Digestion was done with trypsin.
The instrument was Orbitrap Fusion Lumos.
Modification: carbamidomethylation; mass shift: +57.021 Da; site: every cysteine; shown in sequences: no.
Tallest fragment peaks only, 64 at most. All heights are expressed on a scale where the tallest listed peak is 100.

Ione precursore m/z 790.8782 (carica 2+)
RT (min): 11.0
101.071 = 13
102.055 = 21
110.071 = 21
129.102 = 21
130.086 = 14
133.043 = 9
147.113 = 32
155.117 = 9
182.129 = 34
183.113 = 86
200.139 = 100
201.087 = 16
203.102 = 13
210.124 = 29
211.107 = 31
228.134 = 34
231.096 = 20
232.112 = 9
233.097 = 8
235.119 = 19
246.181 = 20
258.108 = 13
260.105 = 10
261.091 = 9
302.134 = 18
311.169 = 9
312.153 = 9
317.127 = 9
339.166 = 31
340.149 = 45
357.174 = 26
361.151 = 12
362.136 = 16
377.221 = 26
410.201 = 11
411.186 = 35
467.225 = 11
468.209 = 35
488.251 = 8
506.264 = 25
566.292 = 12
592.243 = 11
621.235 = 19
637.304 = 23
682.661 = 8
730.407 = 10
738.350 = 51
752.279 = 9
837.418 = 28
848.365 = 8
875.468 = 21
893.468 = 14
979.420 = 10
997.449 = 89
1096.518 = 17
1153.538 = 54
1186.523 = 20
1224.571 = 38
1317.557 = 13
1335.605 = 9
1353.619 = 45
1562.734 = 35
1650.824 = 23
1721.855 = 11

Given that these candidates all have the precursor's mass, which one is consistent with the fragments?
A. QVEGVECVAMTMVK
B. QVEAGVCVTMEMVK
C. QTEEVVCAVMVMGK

QVEAGVCVTMEMVK, candidate B. Tally of matched b and y ions: 7 for A, 14 for B and 1 for C.

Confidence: 0.99
Annotation:
m/z 101.07: a1
m/z 102.06: immonium E
m/z 129.10: y1-18
m/z 130.09: y1-17
m/z 133.04: immonium C(cam)
m/z 147.11: y1
m/z 200.14: a2
m/z 201.09: int EA
m/z 210.12: b2-18
m/z 211.11: b2-17
m/z 228.13: b2
m/z 232.11: int VC-28
m/z 233.10: int TM
m/z 246.18: y2
m/z 258.11: int EAG
m/z 260.11: int VC
m/z 261.09: int ME
m/z 317.13: int GVC
m/z 339.17: b3-18
m/z 340.15: b3-17
m/z 357.17: b3
m/z 361.15: int CVT
m/z 362.14: int TME
m/z 377.22: y3
m/z 410.20: b4-18
m/z 411.19: b4-17
m/z 467.23: b5-18
m/z 468.21: b5-17
m/z 488.25: y4-18
m/z 506.26: y4
m/z 566.29: b6-18
m/z 637.30: y5
m/z 738.35: y6
m/z 837.42: y7
m/z 997.45: y8
m/z 1096.52: y9
m/z 1153.54: y10
m/z 1186.52: b11-18
m/z 1224.57: y11
m/z 1317.56: b12-18
m/z 1335.61: y12-18
m/z 1353.62: y12